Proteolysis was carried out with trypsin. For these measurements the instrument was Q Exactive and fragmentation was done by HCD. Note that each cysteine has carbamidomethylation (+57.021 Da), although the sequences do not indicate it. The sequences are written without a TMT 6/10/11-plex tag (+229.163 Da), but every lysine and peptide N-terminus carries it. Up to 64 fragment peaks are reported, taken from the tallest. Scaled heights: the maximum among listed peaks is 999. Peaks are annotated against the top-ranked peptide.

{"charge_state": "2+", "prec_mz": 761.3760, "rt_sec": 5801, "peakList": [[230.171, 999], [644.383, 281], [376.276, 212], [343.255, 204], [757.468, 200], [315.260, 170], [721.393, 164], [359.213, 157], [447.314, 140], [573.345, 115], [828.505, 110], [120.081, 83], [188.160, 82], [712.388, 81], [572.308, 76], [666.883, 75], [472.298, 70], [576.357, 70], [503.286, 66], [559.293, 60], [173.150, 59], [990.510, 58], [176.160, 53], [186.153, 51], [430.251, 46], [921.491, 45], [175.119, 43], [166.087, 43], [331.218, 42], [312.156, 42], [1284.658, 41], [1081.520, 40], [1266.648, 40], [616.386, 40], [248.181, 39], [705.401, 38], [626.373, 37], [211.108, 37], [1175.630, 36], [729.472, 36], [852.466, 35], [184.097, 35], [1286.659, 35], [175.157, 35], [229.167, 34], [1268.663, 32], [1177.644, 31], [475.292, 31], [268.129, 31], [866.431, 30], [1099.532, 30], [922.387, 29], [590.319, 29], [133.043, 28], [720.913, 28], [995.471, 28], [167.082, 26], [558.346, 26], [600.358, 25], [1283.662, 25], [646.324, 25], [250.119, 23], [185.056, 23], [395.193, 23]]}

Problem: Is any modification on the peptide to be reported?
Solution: Yes, modified as follows: phosphorylation on S3.

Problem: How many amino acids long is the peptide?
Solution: Length: 8 residues.

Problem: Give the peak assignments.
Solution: y1 +K = 376.276; y2 +A = 447.314; y3 +E = 576.357; y4 +E = 705.401; y5 +F = 852.466; b1 +I = 343.255; b2 +C = 503.286; y3-H2O = 558.346; y6-H3PO4 = 921.491; y7-H3PO4 = 1081.520; b3-H3PO4 = 572.308; a1 = 315.260; a2 = 475.292; p-H3PO4++ = 712.388; immonium F = 120.081; immonium C(cam) = 133.043; whole tag = 230.171

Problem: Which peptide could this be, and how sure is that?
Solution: ICS(+79.97)FEEAK (confidence 99%)

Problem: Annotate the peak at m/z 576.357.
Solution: Ion y3 is the peak at m/z 576.357: the last 3 residues (EAK), charge 1+.

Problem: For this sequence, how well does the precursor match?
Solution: With a calculated m/z of 761.3749, the error comes to +1.5 ppm.

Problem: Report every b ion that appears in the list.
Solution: b1 and b2.

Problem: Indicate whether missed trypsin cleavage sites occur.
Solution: Zero.